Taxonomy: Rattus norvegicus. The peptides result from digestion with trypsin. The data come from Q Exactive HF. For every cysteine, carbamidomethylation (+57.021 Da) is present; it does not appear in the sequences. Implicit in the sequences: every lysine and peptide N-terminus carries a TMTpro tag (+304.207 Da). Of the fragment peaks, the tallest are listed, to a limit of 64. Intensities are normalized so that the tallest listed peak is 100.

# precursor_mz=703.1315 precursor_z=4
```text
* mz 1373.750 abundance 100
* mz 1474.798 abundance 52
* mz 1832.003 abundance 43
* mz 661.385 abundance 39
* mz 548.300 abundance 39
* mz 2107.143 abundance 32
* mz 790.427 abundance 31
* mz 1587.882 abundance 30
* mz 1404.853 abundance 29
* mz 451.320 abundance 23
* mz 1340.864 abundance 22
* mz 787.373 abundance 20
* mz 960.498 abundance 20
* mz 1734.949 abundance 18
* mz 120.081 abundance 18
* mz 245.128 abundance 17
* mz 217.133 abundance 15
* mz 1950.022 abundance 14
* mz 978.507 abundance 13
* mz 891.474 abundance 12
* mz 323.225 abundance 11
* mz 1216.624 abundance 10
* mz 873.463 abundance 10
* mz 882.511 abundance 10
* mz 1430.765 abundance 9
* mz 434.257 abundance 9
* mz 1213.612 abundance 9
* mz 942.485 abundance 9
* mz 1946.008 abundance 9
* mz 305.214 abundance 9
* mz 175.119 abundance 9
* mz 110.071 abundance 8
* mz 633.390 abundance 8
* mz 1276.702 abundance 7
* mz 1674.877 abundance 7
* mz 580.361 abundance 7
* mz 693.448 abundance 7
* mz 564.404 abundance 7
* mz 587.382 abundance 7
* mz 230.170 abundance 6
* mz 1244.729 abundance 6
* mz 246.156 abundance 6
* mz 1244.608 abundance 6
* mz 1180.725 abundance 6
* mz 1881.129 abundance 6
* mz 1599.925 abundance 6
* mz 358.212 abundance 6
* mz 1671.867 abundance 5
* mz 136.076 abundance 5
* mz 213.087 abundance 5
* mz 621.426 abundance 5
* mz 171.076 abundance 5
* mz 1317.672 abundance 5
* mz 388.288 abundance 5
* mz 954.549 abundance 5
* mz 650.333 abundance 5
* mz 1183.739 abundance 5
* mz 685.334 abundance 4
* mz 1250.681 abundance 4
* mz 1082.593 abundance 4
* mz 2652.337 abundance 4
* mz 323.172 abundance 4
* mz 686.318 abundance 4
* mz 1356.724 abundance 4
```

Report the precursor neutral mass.
Subtract 1.00728 from the m/z and multiply the result by 4: 2808.497 Da.

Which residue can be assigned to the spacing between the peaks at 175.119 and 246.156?
Here the gap is 71.037, a match for alanine (A) with its residue mass of 71.037.

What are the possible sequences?
ENLETSPFITPGKPWEEAR
Confidence in the match: 99%

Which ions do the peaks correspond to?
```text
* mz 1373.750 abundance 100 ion y(9)
* mz 1474.798 abundance 52 ion y(10)
* mz 1832.003 abundance 43 ion y(13)
* mz 661.385 abundance 39 ion b(3)
* mz 548.300 abundance 39 ion b(2)
* mz 2107.143 abundance 32 ion unassigned
* mz 790.427 abundance 31 ion b(4)
* mz 1587.882 abundance 30 ion y(11)
* mz 1404.853 abundance 29 ion unassigned
* mz 451.320 abundance 23 ion unassigned
* mz 1340.864 abundance 22 ion unassigned
* mz 787.373 abundance 20 ion y(6)
* mz 960.498 abundance 20 ion b(6)-H2O
* mz 1734.949 abundance 18 ion y(12)
* mz 120.081 abundance 18 ion F immonium
* mz 245.128 abundance 17 ion internal-PF
* mz 217.133 abundance 15 ion internal-PF-CO
* mz 1950.022 abundance 14 ion unassigned
* mz 978.507 abundance 13 ion b(6)
* mz 891.474 abundance 12 ion b(5)
* mz 323.225 abundance 11 ion unassigned
* mz 1216.624 abundance 10 ion unassigned
* mz 873.463 abundance 10 ion b(5)-H2O
* mz 882.511 abundance 10 ion unassigned
* mz 1430.765 abundance 9 ion unassigned
* mz 434.257 abundance 9 ion b(1)
* mz 1213.612 abundance 9 ion unassigned
* mz 942.485 abundance 9 ion unassigned
* mz 1946.008 abundance 9 ion unassigned
* mz 305.214 abundance 9 ion whole tag
* mz 175.119 abundance 9 ion y(1)
* mz 110.071 abundance 8 ion unassigned
* mz 633.390 abundance 8 ion a(3)
* mz 1276.702 abundance 7 ion y(8)
* mz 1674.877 abundance 7 ion unassigned
* mz 580.361 abundance 7 ion unassigned
* mz 693.448 abundance 7 ion unassigned
* mz 564.404 abundance 7 ion unassigned
* mz 587.382 abundance 7 ion internal-PGK
* mz 230.170 abundance 6 ion unassigned
* mz 1244.729 abundance 6 ion unassigned
* mz 246.156 abundance 6 ion y(2)
* mz 1244.608 abundance 6 ion unassigned
* mz 1180.725 abundance 6 ion unassigned
* mz 1881.129 abundance 6 ion unassigned
* mz 1599.925 abundance 6 ion unassigned
* mz 358.212 abundance 6 ion internal-PFI
* mz 1671.867 abundance 5 ion unassigned
* mz 136.076 abundance 5 ion unassigned
* mz 213.087 abundance 5 ion unassigned
* mz 621.426 abundance 5 ion unassigned
* mz 171.076 abundance 5 ion unassigned
* mz 1317.672 abundance 5 ion unassigned
* mz 388.288 abundance 5 ion unassigned
* mz 954.549 abundance 5 ion unassigned
* mz 650.333 abundance 5 ion unassigned
* mz 1183.739 abundance 5 ion unassigned
* mz 685.334 abundance 4 ion unassigned
* mz 1250.681 abundance 4 ion unassigned
* mz 1082.593 abundance 4 ion unassigned
* mz 2652.337 abundance 4 ion unassigned
* mz 323.172 abundance 4 ion unassigned
* mz 686.318 abundance 4 ion unassigned
* mz 1356.724 abundance 4 ion y(9)-NH3
```

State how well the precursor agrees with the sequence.
The m/z should be 703.1309 in theory, so the error is +0.9 ppm.

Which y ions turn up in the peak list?
y1, y2, y6, y8, y9, y10, y11, y12 and y13.